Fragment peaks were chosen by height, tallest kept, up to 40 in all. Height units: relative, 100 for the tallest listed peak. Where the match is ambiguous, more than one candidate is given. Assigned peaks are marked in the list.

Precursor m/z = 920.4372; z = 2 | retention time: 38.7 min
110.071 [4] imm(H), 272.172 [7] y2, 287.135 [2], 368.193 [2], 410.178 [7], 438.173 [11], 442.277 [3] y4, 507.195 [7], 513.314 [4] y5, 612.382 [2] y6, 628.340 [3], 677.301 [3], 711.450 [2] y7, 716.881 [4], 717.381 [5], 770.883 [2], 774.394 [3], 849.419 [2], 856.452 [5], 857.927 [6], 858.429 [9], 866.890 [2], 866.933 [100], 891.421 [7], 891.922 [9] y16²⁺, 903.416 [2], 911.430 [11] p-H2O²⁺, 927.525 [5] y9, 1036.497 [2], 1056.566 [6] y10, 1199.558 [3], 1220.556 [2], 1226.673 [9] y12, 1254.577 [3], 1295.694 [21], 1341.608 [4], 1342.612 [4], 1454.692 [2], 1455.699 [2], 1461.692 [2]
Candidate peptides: {"GQDH(ox)C(cam)GIESEVVAGIPR": "medium"}
Neutral mass: 1838.860 Da

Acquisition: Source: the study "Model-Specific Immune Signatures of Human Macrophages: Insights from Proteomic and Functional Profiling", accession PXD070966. Biological source: Homo sapiens. Conditions of this sample: material: PBMC-derived macrophages; treatment: IFN-gamma; dose: 10 ng/mL; time: 48 h; medium: RPMI-1640 with 5% human serum and M-CSF. Protein cleavage by trypsin. Spectra from Orbitrap Exploris 480, fragmentation method HCD.